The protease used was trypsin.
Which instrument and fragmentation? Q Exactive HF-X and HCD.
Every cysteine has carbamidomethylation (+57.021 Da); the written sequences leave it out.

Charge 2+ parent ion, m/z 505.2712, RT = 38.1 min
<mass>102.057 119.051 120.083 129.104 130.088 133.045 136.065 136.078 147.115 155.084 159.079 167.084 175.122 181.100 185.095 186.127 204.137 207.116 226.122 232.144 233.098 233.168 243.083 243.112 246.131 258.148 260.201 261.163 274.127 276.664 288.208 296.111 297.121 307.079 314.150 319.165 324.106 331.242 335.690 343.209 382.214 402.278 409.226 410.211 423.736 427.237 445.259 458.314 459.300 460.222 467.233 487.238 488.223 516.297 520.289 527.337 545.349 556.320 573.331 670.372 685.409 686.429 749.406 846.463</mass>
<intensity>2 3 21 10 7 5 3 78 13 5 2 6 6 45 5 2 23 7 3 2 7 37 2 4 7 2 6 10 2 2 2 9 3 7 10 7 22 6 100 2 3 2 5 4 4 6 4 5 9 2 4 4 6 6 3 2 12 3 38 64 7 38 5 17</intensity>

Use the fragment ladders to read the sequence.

The precursor's neutral mass is 1008.528 Da, given m/z 505.2712 and charge 2+.

The y series is read from the C-terminus and starts from water plus a proton (19.018):
y1 147.115: +128.097 = K
y2 260.201: +113.086 = L/I
y3 331.242: +71.041 = A
y4 402.278: +71.036 = A
y5 459.300: +57.022 = G
y7 686.429: +227.129 = perhaps A + R, or L/I + N, or Q + V (order unknown)
y8 846.463: +160.034 = C(+57.02)
From the last y ion to the whole peptide (MH+): 163.07 = Y

Combined: YC[gap 227.129]GAALK. These steps give only the mass of each gap. L = Leu or Ile.

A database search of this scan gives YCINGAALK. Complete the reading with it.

- IN: calculated 227.127, observed 227.129
The peptide's calculated mass is 1008.506 Da.

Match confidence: 90%
Interpreted peaks: y1-H2O = 129.10 | y1-NH3 = 130.09 | imm C(cam) = 133.05 | imm Y = 136.08 | y1 = 147.12 | int. NGA = 243.11 | y2 = 260.20 | a2 = 296.11 | int. NGAA = 314.15 | b2 = 324.11 | y3 = 331.24 | y4 = 402.28 | y8²⁺ = 423.74 | y5 = 459.30 | y6-NH3 = 556.32 | y7 = 686.43 | y8 = 846.46